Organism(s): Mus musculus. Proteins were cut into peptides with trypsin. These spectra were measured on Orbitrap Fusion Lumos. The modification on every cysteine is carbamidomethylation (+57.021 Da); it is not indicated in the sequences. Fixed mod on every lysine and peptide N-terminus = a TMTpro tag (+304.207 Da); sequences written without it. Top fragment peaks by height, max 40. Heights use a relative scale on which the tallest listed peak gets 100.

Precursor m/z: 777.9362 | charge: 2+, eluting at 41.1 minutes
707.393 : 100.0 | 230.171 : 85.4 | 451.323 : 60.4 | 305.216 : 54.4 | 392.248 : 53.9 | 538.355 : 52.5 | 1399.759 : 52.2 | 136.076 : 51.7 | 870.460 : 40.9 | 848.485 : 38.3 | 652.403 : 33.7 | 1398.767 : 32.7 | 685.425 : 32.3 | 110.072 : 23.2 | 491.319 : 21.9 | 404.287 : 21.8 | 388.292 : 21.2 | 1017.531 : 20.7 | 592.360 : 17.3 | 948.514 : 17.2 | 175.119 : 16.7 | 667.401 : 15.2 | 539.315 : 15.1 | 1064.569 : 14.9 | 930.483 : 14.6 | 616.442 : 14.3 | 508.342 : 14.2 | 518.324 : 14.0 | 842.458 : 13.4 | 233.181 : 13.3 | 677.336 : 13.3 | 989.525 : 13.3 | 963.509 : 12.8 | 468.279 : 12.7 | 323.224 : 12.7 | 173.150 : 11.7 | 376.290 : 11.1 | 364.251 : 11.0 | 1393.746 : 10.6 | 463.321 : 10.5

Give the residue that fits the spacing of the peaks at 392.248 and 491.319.
It works out to 99.071, which fits valine (V) (residue mass 99.068).

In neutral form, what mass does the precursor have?
Taking the proton mass 1.00728 off the m/z and then multiplying by 2 gives 1553.858 Da.

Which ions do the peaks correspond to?
ion	m/z
y(1) +K	451.323
y(2) +S	538.355
y(3) +F	685.425
y(4) +Y	848.485
y(5) +D	963.509
y(6) +T	1064.569
b(1) +S	392.248
b(2) +V	491.319
b(3) +T	592.360
b(4) +D	707.393
b(5) +Y	870.460
b(6) +F	1017.531
a(1)	364.251
a(2)	463.321
a(5)	842.458
Y immonium	136.076
intact tag	305.216

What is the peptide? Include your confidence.
SVTDYFSK
Match confidence: fairly confident, 90%
Could also be: n/a